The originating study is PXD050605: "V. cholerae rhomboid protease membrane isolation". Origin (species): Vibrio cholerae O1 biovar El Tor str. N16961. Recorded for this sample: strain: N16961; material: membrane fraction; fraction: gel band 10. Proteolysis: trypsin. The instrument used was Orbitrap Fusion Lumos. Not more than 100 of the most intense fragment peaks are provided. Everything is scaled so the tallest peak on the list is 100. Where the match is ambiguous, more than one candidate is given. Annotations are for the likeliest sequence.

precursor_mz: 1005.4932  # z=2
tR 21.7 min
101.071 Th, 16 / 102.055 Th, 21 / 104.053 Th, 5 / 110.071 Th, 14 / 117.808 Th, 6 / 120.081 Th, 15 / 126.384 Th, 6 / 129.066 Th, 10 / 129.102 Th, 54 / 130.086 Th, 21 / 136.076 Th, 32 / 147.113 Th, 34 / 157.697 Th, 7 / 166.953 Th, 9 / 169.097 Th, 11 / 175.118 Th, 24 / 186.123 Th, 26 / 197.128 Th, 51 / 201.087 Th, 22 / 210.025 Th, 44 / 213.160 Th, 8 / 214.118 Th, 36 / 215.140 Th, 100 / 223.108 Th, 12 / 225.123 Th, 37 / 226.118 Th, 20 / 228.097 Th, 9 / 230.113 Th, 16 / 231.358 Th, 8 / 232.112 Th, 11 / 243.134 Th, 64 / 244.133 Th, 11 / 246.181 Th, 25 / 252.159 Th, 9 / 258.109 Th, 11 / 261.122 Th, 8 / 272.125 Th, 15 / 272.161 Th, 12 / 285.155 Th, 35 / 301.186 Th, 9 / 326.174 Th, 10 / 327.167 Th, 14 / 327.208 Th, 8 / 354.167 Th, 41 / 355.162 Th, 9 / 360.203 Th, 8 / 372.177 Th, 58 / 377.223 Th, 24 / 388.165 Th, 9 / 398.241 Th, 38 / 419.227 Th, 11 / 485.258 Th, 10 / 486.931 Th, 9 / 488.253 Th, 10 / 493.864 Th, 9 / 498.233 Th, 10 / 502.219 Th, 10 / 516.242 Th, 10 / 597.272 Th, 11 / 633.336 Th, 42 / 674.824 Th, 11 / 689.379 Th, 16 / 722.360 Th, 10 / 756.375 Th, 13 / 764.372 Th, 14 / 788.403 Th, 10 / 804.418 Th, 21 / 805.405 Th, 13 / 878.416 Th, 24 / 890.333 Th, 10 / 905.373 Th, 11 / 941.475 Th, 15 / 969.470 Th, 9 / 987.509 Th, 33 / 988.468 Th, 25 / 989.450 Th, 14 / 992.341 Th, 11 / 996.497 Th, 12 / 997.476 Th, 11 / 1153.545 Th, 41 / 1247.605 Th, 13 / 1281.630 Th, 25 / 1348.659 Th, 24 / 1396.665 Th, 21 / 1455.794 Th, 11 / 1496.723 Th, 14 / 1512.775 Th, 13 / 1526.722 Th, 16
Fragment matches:
- 147.113: y1
- 246.181: y2
- 377.223: y3
- 633.336: y6
- 764.372: y7
- 878.416: y8
- 1153.545: y10
- 1281.630: y11
- 1396.665: y12
- 243.134: b2
- 372.177: b3
- 485.258: b4
- 129.102: y1-H2O
- 130.086: y1-NH3
- 488.253: y4-NH3
- 989.450: y9-NH3
- 225.123: b2-H2O
- 354.167: b3-H2O
- 102.055: a1
- 215.140: a2
- 996.497: precursor-H2O++
- 388.165: int. MGAQ
- 101.071: imm(Q)
- 104.053: imm(M)
- 120.081: imm(F)
Possible identities:
- EIELEDKFQNMGAQMVK | high, 90%
Mods: none | Formula: C86H140N22O29S2 | Calculated monoisotopic mass: 2008.9598 Da | Precursor mass error: +6.0 ppm | Matched intensity: 43% | Cleavages seen: 12 of 16 | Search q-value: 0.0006 | From protein: Chaperonin GroEL 1 (groEL1, Q9KNR7) | Organism: Vibrio cholerae | Measured neutral mass: 2008.972 Da